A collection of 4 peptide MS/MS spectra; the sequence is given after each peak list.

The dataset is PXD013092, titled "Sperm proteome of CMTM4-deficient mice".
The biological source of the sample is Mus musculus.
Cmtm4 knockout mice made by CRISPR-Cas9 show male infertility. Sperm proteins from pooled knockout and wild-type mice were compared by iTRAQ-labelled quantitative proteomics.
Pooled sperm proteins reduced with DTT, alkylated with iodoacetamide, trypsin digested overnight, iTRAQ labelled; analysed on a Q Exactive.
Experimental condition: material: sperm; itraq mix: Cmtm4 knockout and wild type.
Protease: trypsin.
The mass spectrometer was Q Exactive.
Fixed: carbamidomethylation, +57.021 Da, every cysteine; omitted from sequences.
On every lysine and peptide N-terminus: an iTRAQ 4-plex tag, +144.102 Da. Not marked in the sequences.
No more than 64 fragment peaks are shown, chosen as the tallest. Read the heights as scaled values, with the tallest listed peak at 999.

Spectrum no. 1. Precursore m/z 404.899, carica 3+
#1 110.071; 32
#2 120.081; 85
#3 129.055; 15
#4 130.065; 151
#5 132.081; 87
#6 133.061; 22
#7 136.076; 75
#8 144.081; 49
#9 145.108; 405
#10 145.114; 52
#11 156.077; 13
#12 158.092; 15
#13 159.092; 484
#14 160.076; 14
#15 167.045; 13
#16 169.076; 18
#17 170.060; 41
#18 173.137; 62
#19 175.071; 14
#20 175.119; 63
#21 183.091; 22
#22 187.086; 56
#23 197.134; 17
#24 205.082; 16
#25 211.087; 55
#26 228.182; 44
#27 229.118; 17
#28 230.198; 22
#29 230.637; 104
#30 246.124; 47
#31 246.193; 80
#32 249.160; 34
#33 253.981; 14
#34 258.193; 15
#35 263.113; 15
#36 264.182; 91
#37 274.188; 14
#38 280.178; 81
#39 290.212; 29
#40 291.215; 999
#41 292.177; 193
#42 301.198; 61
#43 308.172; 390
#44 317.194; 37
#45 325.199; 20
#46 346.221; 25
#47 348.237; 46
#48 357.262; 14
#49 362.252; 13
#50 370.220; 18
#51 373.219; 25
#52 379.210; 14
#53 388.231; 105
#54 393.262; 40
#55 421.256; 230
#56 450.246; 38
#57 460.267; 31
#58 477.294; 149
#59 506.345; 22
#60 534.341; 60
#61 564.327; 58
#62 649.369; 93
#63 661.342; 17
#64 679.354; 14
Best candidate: YILDSWK
Posterior probability: 0.99
Calculated monoisotopic mass: 1211.6794 Da | Protein: Immunity related GTPase cinema (Irgc, D3Z720)
Annotated peaks:
#1 110.071; 32 (unknown)
#2 120.081; 85 (unknown)
#3 129.055; 15 (unknown)
#4 130.065; 151 (unknown)
#5 132.081; 87 (unknown)
#6 133.061; 22 (unknown)
#7 136.076; 75 (imm. Y)
#8 144.081; 49 (unknown)
#9 145.108; 405 (whole tag)
#10 145.114; 52 (unknown)
#11 156.077; 13 (unknown)
#12 158.092; 15 (unknown)
#13 159.092; 484 (imm. W)
#14 160.076; 14 (unknown)
#15 167.045; 13 (unknown)
#16 169.076; 18 (unknown)
#17 170.060; 41 (unknown)
#18 173.137; 62 (unknown)
#19 175.071; 14 (unknown)
#20 175.119; 63 (unknown)
#21 183.091; 22 (unknown)
#22 187.086; 56 (unknown)
#23 197.134; 17 (unknown)
#24 205.082; 16 (unknown)
#25 211.087; 55 (unknown)
#26 228.182; 44 (unknown)
#27 229.118; 17 (int. LD)
#28 230.198; 22 (unknown)
#29 230.637; 104 (y2-NH3++)
#30 246.124; 47 (unknown)
#31 246.193; 80 (unknown)
#32 249.160; 34 (unknown)
#33 253.981; 14 (unknown)
#34 258.193; 15 (unknown)
#35 263.113; 15 (unknown)
#36 264.182; 91 (unknown)
#37 274.188; 14 (y1-NH3+)
#38 280.178; 81 (a1+)
#39 290.212; 29 (unknown)
#40 291.215; 999 (y1+)
#41 292.177; 193 (unknown)
#42 301.198; 61 (unknown)
#43 308.172; 390 (b1+)
#44 317.194; 37 (unknown)
#45 325.199; 20 (unknown)
#46 346.221; 25 (unknown)
#47 348.237; 46 (unknown)
#48 357.262; 14 (unknown)
#49 362.252; 13 (unknown)
#50 370.220; 18 (unknown)
#51 373.219; 25 (unknown)
#52 379.210; 14 (unknown)
#53 388.231; 105 (unknown)
#54 393.262; 40 (a2+)
#55 421.256; 230 (b2+)
#56 450.246; 38 (unknown)
#57 460.267; 31 (y2-NH3+)
#58 477.294; 149 (y2+)
#59 506.345; 22 (a3+)
#60 534.341; 60 (b3+)
#61 564.327; 58 (y3+)
#62 649.369; 93 (b4+)
#63 661.342; 17 (y4-H2O+)
#64 679.354; 14 (y4+)

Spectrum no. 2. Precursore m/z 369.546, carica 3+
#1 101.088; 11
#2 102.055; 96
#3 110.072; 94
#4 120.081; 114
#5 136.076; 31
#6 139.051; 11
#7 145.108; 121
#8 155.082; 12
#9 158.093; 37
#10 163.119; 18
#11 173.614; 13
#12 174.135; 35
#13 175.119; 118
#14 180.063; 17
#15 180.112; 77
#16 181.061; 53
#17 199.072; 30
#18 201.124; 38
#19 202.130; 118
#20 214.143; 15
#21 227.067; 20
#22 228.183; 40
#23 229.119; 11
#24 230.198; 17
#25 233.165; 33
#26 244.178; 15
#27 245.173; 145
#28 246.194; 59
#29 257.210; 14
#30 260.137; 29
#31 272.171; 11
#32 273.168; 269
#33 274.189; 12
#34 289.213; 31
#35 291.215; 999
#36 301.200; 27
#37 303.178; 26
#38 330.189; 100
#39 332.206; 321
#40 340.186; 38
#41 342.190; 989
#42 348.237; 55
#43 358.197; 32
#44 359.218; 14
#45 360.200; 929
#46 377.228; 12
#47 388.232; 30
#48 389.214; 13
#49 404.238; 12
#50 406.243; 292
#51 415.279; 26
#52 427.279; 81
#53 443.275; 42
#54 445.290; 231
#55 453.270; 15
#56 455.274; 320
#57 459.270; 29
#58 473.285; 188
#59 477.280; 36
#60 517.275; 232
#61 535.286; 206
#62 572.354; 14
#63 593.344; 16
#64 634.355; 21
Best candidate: GASIVEDK
Posterior probability: 0.99
Calculated monoisotopic mass: 1105.6223 Da | Protein: Glutamate dehydrogenase 1, mitochondrial (Glud1, P26443)
Annotated peaks:
#1 101.088; 11 (unknown)
#2 102.055; 96 (imm. E)
#3 110.072; 94 (unknown)
#4 120.081; 114 (unknown)
#5 136.076; 31 (unknown)
#6 139.051; 11 (unknown)
#7 145.108; 121 (whole tag)
#8 155.082; 12 (unknown)
#9 158.093; 37 (unknown)
#10 163.119; 18 (unknown)
#11 173.614; 13 (unknown)
#12 174.135; 35 (a1+)
#13 175.119; 118 (unknown)
#14 180.063; 17 (unknown)
#15 180.112; 77 (unknown)
#16 181.061; 53 (unknown)
#17 199.072; 30 (unknown)
#18 201.124; 38 (int. SI)
#19 202.130; 118 (b1+)
#20 214.143; 15 (unknown)
#21 227.067; 20 (unknown)
#22 228.183; 40 (unknown)
#23 229.119; 11 (int. VE)
#24 230.198; 17 (unknown)
#25 233.165; 33 (unknown)
#26 244.178; 15 (unknown)
#27 245.173; 145 (a2+)
#28 246.194; 59 (unknown)
#29 257.210; 14 (unknown)
#30 260.137; 29 (unknown)
#31 272.171; 11 (unknown)
#32 273.168; 269 (b2+)
#33 274.189; 12 (y1-NH3+)
#34 289.213; 31 (unknown)
#35 291.215; 999 (y1+)
#36 301.200; 27 (unknown)
#37 303.178; 26 (unknown)
#38 330.189; 100 (unknown)
#39 332.206; 321 (a3+)
#40 340.186; 38 (unknown)
#41 342.190; 989 (b3-H2O+)
#42 348.237; 55 (unknown)
#43 358.197; 32 (unknown)
#44 359.218; 14 (unknown)
#45 360.200; 929 (b3+)
#46 377.228; 12 (unknown)
#47 388.232; 30 (y2-H2O+)
#48 389.214; 13 (y2-NH3+)
#49 404.238; 12 (unknown)
#50 406.243; 292 (y2+)
#51 415.279; 26 (unknown)
#52 427.279; 81 (unknown)
#53 443.275; 42 (unknown)
#54 445.290; 231 (a4+)
#55 453.270; 15 (unknown)
#56 455.274; 320 (b4-H2O+)
#57 459.270; 29 (unknown)
#58 473.285; 188 (b4+)
#59 477.280; 36 (unknown)
#60 517.275; 232 (y3-H2O+)
#61 535.286; 206 (y3+)
#62 572.354; 14 (b5+)
#63 593.344; 16 (unknown)
#64 634.355; 21 (y4+)

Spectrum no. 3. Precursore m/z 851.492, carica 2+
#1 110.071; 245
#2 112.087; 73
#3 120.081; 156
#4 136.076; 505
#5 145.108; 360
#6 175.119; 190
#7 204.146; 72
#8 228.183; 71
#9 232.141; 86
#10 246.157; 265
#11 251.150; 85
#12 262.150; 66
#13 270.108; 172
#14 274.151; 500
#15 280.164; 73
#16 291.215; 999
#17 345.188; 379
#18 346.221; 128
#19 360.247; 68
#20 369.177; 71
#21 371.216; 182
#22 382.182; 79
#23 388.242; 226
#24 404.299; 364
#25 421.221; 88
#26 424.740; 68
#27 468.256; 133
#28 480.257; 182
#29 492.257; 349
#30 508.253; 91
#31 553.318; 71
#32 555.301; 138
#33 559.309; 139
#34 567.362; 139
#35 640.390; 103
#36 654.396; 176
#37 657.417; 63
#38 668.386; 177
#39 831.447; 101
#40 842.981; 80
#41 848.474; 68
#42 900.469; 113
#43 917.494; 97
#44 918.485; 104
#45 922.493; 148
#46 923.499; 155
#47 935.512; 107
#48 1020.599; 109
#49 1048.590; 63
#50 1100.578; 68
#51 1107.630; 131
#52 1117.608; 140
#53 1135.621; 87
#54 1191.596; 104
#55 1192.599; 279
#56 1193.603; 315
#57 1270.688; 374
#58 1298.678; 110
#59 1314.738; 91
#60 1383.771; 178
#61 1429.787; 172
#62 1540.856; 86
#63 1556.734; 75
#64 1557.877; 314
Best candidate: SRPSLYSLSYIK
Posterior probability: 0.99
Calculated monoisotopic mass: 1700.9705 Da | Protein: Ornithine decarboxylase antizyme 3 (Oaz3, Q9R109)
Annotated peaks:
#1 110.071; 245 (unknown)
#2 112.087; 73 (imm. R-NH3)
#3 120.081; 156 (unknown)
#4 136.076; 505 (imm. Y)
#5 145.108; 360 (whole tag)
#6 175.119; 190 (unknown)
#7 204.146; 72 (a1+)
#8 228.183; 71 (unknown)
#9 232.141; 86 (b1+)
#10 246.157; 265 (unknown)
#11 251.150; 85 (unknown)
#12 262.150; 66 (unknown)
#13 270.108; 172 (unknown)
#14 274.151; 500 (unknown)
#15 280.164; 73 (unknown)
#16 291.215; 999 (y1+)
#17 345.188; 379 (unknown)
#18 346.221; 128 (unknown)
#19 360.247; 68 (a2+)
#20 369.177; 71 (unknown)
#21 371.216; 182 (b2-NH3+)
#22 382.182; 79 (unknown)
#23 388.242; 226 (b2+)
#24 404.299; 364 (y2+)
#25 421.221; 88 (unknown)
#26 424.740; 68 (b6++)
#27 468.256; 133 (b7++)
#28 480.257; 182 (unknown)
#29 492.257; 349 (unknown)
#30 508.253; 91 (unknown)
#31 553.318; 71 (unknown)
#32 555.301; 138 (b4-NH3+)
#33 559.309; 139 (b9-H2O++)
#34 567.362; 139 (y3+)
#35 640.390; 103 (unknown)
#36 654.396; 176 (y4+)
#37 657.417; 63 (unknown)
#38 668.386; 177 (b5-NH3+)
#39 831.447; 101 (b6-NH3+)
#40 842.981; 80 (precursor-NH3++)
#41 848.474; 68 (b6+)
#42 900.469; 113 (unknown)
#43 917.494; 97 (b7-H2O+)
#44 918.485; 104 (b7-NH3+)
#45 922.493; 148 (unknown)
#46 923.499; 155 (unknown)
#47 935.512; 107 (b7+)
#48 1020.599; 109 (a8+)
#49 1048.590; 63 (b8+)
#50 1100.578; 68 (unknown)
#51 1107.630; 131 (a9+)
#52 1117.608; 140 (b9-H2O+)
#53 1135.621; 87 (b9+)
#54 1191.596; 104 (unknown)
#55 1192.599; 279 (unknown)
#56 1193.603; 315 (unknown)
#57 1270.688; 374 (a10+)
#58 1298.678; 110 (b10+)
#59 1314.738; 91 (y10+)
#60 1383.771; 178 (unknown)
#61 1429.787; 172 (unknown)
#62 1540.856; 86 (unknown)
#63 1556.734; 75 (unknown)
#64 1557.877; 314 (unknown)

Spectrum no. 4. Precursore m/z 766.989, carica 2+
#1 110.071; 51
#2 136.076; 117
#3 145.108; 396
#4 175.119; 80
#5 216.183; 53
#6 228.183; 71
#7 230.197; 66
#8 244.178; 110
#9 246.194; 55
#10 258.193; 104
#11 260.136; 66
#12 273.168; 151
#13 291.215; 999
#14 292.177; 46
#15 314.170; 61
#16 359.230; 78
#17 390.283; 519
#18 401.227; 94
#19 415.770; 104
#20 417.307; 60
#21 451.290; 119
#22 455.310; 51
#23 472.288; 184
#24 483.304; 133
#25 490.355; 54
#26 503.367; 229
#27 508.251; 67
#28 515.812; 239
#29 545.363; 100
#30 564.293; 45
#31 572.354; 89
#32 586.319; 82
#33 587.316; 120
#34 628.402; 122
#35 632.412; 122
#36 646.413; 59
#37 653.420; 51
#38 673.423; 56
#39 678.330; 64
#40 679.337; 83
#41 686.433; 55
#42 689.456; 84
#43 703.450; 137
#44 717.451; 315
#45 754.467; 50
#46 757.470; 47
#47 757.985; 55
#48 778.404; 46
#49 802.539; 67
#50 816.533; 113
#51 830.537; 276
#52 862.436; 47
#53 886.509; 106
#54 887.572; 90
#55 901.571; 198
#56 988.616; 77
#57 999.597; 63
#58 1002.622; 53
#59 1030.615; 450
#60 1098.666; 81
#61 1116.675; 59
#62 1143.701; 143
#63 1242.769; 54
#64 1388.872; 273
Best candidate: KQTALAELVK
Posterior probability: 0.99
Calculated monoisotopic mass: 1531.9663 Da | Protein: Albumin (Alb, P07724)
Annotated peaks:
#1 110.071; 51 (unknown)
#2 136.076; 117 (unknown)
#3 145.108; 396 (whole tag)
#4 175.119; 80 (unknown)
#5 216.183; 53 (unknown)
#6 228.183; 71 (unknown)
#7 230.197; 66 (unknown)
#8 244.178; 110 (unknown)
#9 246.194; 55 (unknown)
#10 258.193; 104 (unknown)
#11 260.136; 66 (unknown)
#12 273.168; 151 (unknown)
#13 291.215; 999 (y1+)
#14 292.177; 46 (unknown)
#15 314.170; 61 (int. LAE)
#16 359.230; 78 (unknown)
#17 390.283; 519 (y2+)
#18 401.227; 94 (unknown)
#19 415.770; 104 (b5++)
#20 417.307; 60 (b1+)
#21 451.290; 119 (b6++)
#22 455.310; 51 (unknown)
#23 472.288; 184 (unknown)
#24 483.304; 133 (unknown)
#25 490.355; 54 (unknown)
#26 503.367; 229 (y3+)
#27 508.251; 67 (unknown)
#28 515.812; 239 (b7++)
#29 545.363; 100 (b2+)
#30 564.293; 45 (unknown)
#31 572.354; 89 (b8++)
#32 586.319; 82 (unknown)
#33 587.316; 120 (unknown)
#34 628.402; 122 (b3-H2O+)
#35 632.412; 122 (y4+)
#36 646.413; 59 (b3+)
#37 653.420; 51 (unknown)
#38 673.423; 56 (unknown)
#39 678.330; 64 (unknown)
#40 679.337; 83 (unknown)
#41 686.433; 55 (unknown)
#42 689.456; 84 (a4+)
#43 703.450; 137 (y5+)
#44 717.451; 315 (b4+)
#45 754.467; 50 (unknown)
#46 757.470; 47 (unknown)
#47 757.985; 55 (precursor-H2O++)
#48 778.404; 46 (unknown)
#49 802.539; 67 (a5+)
#50 816.533; 113 (y6+)
#51 830.537; 276 (b5+)
#52 862.436; 47 (unknown)
#53 886.509; 106 (unknown)
#54 887.572; 90 (y7+)
#55 901.571; 198 (b6+)
#56 988.616; 77 (y8+)
#57 999.597; 63 (unknown)
#58 1002.622; 53 (a7+)
#59 1030.615; 450 (b7+)
#60 1098.666; 81 (y9-H2O+)
#61 1116.675; 59 (y9+)
#62 1143.701; 143 (b8+)
#63 1242.769; 54 (b9+)
#64 1388.872; 273 (unknown)